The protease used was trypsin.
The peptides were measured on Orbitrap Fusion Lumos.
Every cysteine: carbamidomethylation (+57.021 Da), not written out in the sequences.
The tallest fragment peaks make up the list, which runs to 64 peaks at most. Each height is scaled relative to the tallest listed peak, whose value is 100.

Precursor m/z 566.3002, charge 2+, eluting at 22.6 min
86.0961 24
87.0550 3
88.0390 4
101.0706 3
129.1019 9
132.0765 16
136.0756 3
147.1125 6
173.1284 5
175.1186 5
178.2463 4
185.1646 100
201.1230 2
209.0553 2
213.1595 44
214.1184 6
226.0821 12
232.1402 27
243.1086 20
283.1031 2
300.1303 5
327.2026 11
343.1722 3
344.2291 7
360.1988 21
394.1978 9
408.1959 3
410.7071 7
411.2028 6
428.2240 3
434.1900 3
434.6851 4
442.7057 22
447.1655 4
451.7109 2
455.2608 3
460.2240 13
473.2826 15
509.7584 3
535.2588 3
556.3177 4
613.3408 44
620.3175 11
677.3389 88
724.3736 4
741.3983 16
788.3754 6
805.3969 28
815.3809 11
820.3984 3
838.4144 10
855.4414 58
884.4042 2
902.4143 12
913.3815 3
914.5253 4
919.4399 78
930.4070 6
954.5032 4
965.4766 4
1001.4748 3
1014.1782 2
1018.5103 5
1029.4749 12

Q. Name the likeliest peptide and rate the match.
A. LVNQGM[Oxidation]IQGR
Posterior probability: 0.99

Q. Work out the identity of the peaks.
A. y1 (175.1186); y2 (232.1402); y3 (360.1988); y4 (473.2826); y5 (620.3175); y6 (677.3389); y7 (805.3969); y8 (919.4399); y8(2+) (460.2240); y9 (1018.5103); y9(2+) (509.7584); b2 (213.1595); b3 (327.2026); b4 (455.2608); y3-17 (343.1722); y5-64 (556.3177); y6-64 (613.3408); y7-64 (741.3983); y7-17 (788.3754); y8-64 (855.4414); y8-17 (902.4143); y8-64(2+) (428.2240); y8-17(2+) (451.7109); y9-17 (1001.4748); a2 (185.1646); internal VN (214.1184); internal NQ (243.1086); internal NQG (300.1303); internal NQGM[Oxidation] (447.1655); imm L/I (86.0961); imm N (87.0550); imm Q (101.0706)

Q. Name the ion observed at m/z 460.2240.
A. What appears at m/z 460.2240 is y8(2+), namely the last 8 residues (NQGMIQGR), charge 2+.